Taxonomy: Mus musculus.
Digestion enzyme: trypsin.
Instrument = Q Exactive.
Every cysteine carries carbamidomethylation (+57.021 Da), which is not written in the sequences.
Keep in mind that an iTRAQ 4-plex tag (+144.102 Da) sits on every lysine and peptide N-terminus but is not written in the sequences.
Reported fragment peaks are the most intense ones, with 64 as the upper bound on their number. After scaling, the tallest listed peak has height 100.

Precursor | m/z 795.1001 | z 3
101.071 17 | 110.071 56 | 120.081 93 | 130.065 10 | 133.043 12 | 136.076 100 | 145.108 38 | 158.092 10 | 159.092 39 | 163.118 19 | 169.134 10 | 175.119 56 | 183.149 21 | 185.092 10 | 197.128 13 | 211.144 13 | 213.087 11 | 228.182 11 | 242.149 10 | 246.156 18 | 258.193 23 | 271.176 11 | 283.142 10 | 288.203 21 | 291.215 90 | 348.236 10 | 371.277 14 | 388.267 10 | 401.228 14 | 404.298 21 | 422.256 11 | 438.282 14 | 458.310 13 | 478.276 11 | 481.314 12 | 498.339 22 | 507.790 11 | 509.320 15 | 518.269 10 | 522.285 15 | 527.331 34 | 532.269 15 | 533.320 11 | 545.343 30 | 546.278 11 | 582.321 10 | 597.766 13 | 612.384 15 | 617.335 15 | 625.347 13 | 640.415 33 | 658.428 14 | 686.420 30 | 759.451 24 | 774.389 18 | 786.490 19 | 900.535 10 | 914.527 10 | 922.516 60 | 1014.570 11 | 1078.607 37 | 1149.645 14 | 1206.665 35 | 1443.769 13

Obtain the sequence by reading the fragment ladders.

The neutral mass of the precursor (m/z 795.1001, 3+) is 2382.278 Da.

y ions read from the C-terminal end; the starting point is water plus a proton (19.018):
y1 175.119: +156.101 = R
y2 288.203: +113.084 = L/I
y4 498.339: +210.136 = a gap that may be L/I + P (this step gives no order)
y5 612.384: +114.045 = N
y6 759.451: +147.067 = F
y7 922.516: +163.065 = Y
y? 1078.607: +156.091 = a gap that may be R, or G + V (this step gives no order)
y? 1149.645: +71.038 = A
y? 1206.665: +57.020 = G
What is left from the last y ion to MH+: 1176.62 = a gap of unknown composition

For the b series, read from the N-terminus and start from a proton (1.007):
b1 258.193: +257.186 = L/I with the terminal +144.10
b2 371.277: +113.084 = L/I
b3 458.310: +87.033 = S
b4 545.343: +87.033 = S
b5 658.428: +113.085 = L/I
b6 786.490: +128.062 = Q
b7 900.535: +114.045 = N
b8 1014.570: +114.035 = N

From b 1014.570, y 1206.665 and the neutral mass: 163.06 = Y

Sequence with mass gaps: LLSSLQNNYGA<156.091>YFN<210.136>LR. Any L could be I.

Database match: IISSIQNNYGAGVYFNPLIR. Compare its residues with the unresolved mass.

GV accounts for the 156.091 gap (calc. 156.090).
PL accounts for the 210.136 gap (calc. 210.137).
The peptide's calculated mass is 2382.282 Da.

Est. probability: 0.99
What each peak is: 101.071 -> Imm-Q, 120.081 -> Imm-F, 136.076 -> Imm-Y, 145.108 -> cleaved tag, 158.092 -> y1-NH3, 175.119 -> y1, 183.149 -> PL-CO internal, 211.144 -> PL internal, 242.149 -> IQ internal, 258.193 -> b1, 271.176 -> y2-NH3, 288.203 -> y2, 371.277 -> b2, 458.310 -> b3, 481.314 -> y4-NH3, 498.339 -> y4, 527.331 -> b4-H2O, 545.343 -> b4, 612.384 -> y5, 640.415 -> b5-H2O, 658.428 -> b5, 759.451 -> y6, 786.490 -> b6, 900.535 -> b7, 922.516 -> y7, 1014.570 -> b8, 1078.607 -> y9, 1149.645 -> y10, 1206.665 -> y11, 1443.769 -> b13-H2O